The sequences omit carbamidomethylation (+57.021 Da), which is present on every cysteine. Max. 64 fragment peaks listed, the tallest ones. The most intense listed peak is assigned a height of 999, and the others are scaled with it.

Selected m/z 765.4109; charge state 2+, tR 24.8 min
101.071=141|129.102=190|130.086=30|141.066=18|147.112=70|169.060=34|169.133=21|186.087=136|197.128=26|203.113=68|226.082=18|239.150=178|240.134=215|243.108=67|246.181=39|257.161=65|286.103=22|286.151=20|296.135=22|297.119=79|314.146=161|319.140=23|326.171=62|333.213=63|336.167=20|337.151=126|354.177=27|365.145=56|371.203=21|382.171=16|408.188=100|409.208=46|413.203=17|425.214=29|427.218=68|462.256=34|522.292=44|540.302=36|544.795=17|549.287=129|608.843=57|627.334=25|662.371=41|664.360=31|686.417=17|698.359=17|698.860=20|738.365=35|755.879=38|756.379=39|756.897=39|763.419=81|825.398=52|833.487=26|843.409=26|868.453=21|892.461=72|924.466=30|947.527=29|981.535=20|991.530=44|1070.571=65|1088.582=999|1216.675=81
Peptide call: ANQKPVETISESVK (very high)
Mods: none; Matched intensity: 70%; Bonds covered: 12 of 13; Order not fixed by the main ion series: A1-N2
Peak assignments: 1088.582 -> y10; 129.102 -> y1-H2O; 314.146 -> b3; 101.071 -> imm(Q); 186.087 -> b2; 549.287 -> y5; 763.419 -> y7; 1216.675 -> y11; 297.119 -> b3-NH3; 892.461 -> y8; 147.112 -> y1; 427.218 -> int(PVET); 243.108 -> int(NQ); 257.161 -> int(QK); 1070.571 -> y10-H2O; 333.213 -> y3; 326.171 -> int(PVE); 608.843 -> y11^2; 991.530 -> y9; 662.371 -> y6; 246.181 -> y2; 756.897 -> p-NH3^2; 540.302 -> int(PVETI); 462.256 -> y4; 169.060 -> b2-NH3; 664.360 -> y12-NH3^2; 130.086 -> y1-NH3; 425.214 -> b4-NH3; 197.128 -> int(PV); 627.334 -> int(PVETIS); 296.135 -> b3-H2O; 371.203 -> int(NQK); 868.453 -> b8; 169.133 -> int(PV-CO); 286.151 -> a3; 981.535 -> b9; 544.795 -> y10^2

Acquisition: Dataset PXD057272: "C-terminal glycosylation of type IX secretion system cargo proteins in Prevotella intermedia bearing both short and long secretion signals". The sample comes from Prevotella intermedia ATCC 25611 = DSM 20706. Sample conditions: strain: ATCC 25611; medium: brain-heart infusion and tryptic soy broth with hemin, vitamin K and cysteine; time: 24 h growth. The protease used was trypsin. Which instrument? Orbitrap Fusion Lumos.